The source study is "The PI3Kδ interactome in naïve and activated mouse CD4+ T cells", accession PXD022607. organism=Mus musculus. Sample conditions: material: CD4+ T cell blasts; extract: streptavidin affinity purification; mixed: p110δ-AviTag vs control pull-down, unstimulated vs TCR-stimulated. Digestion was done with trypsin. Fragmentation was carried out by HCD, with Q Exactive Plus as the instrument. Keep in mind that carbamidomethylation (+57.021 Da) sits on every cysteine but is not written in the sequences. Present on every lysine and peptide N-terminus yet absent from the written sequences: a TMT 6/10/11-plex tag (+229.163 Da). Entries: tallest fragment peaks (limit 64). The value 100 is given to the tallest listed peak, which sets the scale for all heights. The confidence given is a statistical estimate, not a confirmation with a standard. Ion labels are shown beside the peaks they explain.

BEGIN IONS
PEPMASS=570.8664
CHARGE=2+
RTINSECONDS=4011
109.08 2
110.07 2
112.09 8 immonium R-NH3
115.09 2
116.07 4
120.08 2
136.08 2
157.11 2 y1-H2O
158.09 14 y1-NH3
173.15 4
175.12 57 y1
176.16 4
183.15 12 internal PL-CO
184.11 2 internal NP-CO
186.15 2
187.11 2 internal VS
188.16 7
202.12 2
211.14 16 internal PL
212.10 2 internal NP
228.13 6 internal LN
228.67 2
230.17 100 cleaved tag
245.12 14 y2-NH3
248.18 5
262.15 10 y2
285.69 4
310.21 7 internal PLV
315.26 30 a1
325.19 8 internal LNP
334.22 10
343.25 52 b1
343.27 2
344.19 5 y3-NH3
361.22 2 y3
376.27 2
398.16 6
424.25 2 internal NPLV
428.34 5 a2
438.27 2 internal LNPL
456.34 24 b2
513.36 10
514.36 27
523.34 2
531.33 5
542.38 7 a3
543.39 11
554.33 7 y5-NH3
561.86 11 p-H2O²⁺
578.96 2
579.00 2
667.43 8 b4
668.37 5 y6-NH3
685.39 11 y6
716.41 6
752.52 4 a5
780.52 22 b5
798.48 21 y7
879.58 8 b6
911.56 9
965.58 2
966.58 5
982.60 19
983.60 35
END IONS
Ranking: {"LLNPLVSR": "very high"}
Modifications: only the fixed ones
Molecular formula: C49[13C]4H94N13[15N]O13
Mass error: -4.1 ppm
Share of listed intensity explained: 71%
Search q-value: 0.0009
Protein: Nucleolar protein 10 (Nol10, Q5RJG1)
Residues: 505-512
Order not fixed by the main ion series: N3-P4